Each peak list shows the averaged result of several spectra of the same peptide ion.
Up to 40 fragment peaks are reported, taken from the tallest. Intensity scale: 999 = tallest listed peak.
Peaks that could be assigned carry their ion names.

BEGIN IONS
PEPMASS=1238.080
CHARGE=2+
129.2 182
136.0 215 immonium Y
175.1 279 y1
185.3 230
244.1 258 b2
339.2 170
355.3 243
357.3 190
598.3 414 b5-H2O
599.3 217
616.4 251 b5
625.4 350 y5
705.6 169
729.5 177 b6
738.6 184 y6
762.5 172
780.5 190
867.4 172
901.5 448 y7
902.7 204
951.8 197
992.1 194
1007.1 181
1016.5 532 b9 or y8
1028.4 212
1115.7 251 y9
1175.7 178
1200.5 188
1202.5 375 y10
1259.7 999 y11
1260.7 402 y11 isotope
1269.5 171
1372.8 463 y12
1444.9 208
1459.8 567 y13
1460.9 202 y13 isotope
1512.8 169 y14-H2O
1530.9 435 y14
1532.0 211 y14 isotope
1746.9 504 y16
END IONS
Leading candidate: ENENELSEASIGSVDYISSLYR
Conf.: 0.99
Mods: none
Calculated mass: 2474.1449 Da
Intensity explained: 68%

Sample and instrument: organism=Zea mays. Peptide fragmentation: HCD. The fragment scans are low resolution (about ±0.5 m/z).